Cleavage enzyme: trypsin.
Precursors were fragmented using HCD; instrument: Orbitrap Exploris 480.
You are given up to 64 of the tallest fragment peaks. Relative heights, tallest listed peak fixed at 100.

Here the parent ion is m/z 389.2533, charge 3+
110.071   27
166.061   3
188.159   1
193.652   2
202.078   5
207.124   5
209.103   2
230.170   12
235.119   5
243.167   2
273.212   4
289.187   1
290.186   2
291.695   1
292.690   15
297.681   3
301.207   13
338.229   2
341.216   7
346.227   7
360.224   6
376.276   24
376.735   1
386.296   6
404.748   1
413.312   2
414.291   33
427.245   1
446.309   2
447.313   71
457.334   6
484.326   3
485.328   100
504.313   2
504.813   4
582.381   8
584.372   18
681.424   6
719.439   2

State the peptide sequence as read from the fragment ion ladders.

From precursor m/z 389.2533 and charge 3+, the neutral mass comes to 1164.738 Da.

Start at 19.018 (water plus a proton) and follow the y series from the C-terminus:
y1 376.276: +357.258 = K(+229.16)
y2 447.313: +71.037 = A
y3 584.372: +137.059 = H
y4 681.424: +97.052 = P
From the end of the y ladder to the whole peptide (MH+): 484.32 = a gap that could be R + V, after taking off the terminal +229.16

b fragments, read from the N-terminus, starting with one proton (1.007):
b1 301.207: +300.200 = A with the terminal +229.16
b2 414.291: +113.084 = L/I
b3 485.328: +71.037 = A
b4 582.381: +97.053 = P
b5 719.439: +137.058 = H
Remainder from the last b ion to MH+ minus water: 428.30 = a gap that could be A + K(+229.16)

It matches (tmt)-AIAPHAK(tmt), which is 1164.738 Da by calculation. Note that the steps do not separate L from I.

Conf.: very high
Fragment assignments: 376.276: y1 | 447.313: y2 | 584.372: y3 | 292.690: y3^2+ | 681.424: y4 | 341.216: y4^2+ | 376.735: y5^2+ | 289.187: y6^3+ | 301.207: b1 | 414.291: b2 | 485.328: b3 | 582.381: b4 | 719.439: b5 | 360.224: b5^2+ | 273.212: a1 | 386.296: a2 | 457.334: a3 | 207.124: int PH-CO | 209.103: int HA | 235.119: int PH | 110.071: Imm-H | 230.170: cleaved tag